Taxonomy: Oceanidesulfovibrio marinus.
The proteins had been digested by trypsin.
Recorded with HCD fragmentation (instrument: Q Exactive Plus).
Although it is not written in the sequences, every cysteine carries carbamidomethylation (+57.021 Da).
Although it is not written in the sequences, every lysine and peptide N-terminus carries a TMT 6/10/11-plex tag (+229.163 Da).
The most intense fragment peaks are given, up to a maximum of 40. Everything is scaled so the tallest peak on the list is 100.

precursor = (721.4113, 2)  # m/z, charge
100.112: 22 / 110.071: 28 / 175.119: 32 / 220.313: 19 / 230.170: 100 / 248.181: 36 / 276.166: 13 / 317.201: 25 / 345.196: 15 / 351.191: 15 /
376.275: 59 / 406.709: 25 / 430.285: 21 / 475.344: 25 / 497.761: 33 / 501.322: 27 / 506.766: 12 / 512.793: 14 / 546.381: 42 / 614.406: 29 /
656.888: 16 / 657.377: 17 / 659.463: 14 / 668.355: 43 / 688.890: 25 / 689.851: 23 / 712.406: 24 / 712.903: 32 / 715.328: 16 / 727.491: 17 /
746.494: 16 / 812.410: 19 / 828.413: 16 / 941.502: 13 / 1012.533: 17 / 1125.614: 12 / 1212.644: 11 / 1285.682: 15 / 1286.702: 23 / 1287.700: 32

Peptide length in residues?
A total of 11 residues.

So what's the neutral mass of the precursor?
1440.808 Da, where the mass equals 2 times (m/z − 1.00728).

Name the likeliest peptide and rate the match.
SLAIIHCVGSR
Est. probability: 99%

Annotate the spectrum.
imm H: 110.07
y1: 175.12
intact tag: 230.17
b1: 317.20
b2: 430.29
y9-H2O(2+): 497.76
b3: 501.32
y9(2+): 506.77
b7(2+): 512.79
b4: 614.41
prec-H2O(2+): 712.41
prec-NH3(2+): 712.90
y6: 715.33
b5: 727.49
y7: 828.41
y8: 941.50
y9: 1012.53
y10: 1125.61